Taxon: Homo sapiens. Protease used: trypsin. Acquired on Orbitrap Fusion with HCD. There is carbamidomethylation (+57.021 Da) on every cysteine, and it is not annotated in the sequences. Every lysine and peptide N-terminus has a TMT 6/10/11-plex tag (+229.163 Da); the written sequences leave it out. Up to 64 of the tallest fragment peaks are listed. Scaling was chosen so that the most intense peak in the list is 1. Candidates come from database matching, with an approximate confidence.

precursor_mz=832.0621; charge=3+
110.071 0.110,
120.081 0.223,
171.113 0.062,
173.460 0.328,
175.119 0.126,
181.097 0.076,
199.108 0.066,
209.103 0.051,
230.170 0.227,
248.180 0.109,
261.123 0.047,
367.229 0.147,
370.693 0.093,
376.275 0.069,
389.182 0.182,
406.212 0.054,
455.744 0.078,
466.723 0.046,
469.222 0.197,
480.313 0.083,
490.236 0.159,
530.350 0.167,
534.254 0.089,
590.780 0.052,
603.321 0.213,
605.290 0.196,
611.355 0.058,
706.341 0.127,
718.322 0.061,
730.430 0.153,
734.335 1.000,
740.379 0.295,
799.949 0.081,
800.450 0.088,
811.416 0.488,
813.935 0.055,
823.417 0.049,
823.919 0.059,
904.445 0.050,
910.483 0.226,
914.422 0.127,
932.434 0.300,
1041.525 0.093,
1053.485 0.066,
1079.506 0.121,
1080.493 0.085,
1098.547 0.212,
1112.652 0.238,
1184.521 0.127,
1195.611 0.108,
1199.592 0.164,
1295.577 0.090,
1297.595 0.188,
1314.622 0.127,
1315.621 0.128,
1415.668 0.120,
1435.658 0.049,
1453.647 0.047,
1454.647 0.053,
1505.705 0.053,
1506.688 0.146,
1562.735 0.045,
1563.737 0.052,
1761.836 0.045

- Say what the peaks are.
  [(175.119, "y1 +R"), (490.236, "y4 +NNS"), (603.321, "y5 +I"), (740.379, "y6 +H"), (370.693, "y6(2+)"), (811.416, "y7 +A"), (406.212, "y7(2+)"), (910.483, "y8 +V"), (455.744, "y8(2+)"), (1041.525, "y9 +M"), (1098.547, "y10 +G"), (1199.592, "y11 +T"), (1314.622, "y12 +D"), (1415.668, "y13 +T"), (1562.735, "y14 +F"), (534.254, "b3 +GSC"), (605.290, "b4 +A"), (734.335, "b5 +E"), (932.434, "b7 +PT"), (1079.506, "b8 +F"), (1295.577, "b10 +TD"), (1453.647, "b12 +TG"), (1297.595, "y12-17"), (914.422, "b7-18"), (706.341, "a5"), (904.445, "a7"), (171.113, "VA internal"), (181.097, "PT-18 internal"), (199.108, "PT internal"), (209.103, "AH internal"), (389.182, "TGMV internal"), (110.071, "Imm-H"), (120.081, "Imm-F"), (230.170, "cleaved tag"), (1315.621, "y12+i"), (1454.647, "b12+i"), (1563.737, "y14+i")]

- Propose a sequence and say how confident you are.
  - GSCAEPTFTDTGMVAHINNSR | 99%
Another precursor seems to contribute: HIMGQNVADYMR (2+), giving y3 469.222, b2 480.313, b3 611.355, y9 1053.485, y10 1184.521, b9 1195.611